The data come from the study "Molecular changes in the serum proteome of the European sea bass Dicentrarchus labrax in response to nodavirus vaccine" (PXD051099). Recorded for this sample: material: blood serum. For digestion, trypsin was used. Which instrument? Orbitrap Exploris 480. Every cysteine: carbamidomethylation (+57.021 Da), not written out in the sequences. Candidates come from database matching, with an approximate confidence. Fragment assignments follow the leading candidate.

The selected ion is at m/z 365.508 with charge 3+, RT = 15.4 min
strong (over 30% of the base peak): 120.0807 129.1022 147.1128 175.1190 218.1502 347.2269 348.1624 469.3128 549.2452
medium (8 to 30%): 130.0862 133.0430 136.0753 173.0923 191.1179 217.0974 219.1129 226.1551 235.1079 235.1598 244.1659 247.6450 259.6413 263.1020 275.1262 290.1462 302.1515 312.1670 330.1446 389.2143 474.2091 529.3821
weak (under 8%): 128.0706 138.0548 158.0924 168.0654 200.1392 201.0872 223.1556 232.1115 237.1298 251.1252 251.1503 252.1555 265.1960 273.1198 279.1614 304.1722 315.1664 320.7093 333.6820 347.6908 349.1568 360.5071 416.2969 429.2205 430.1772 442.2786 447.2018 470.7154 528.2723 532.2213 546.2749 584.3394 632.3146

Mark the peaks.
  175.1190 y1
  549.2452 y4
  389.2143 y3
  133.0430 a1
  290.1462 y2
  275.1262 y4++
  447.2018 b4
  546.2749 b5
  532.2213 y4-NH3
  273.1198 y2-NH3
  158.0924 y1-NH3
  430.1772 b4-NH3

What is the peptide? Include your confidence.
CKTGVCVDR
Estimated confidence: 98%

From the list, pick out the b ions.
b4 and b5.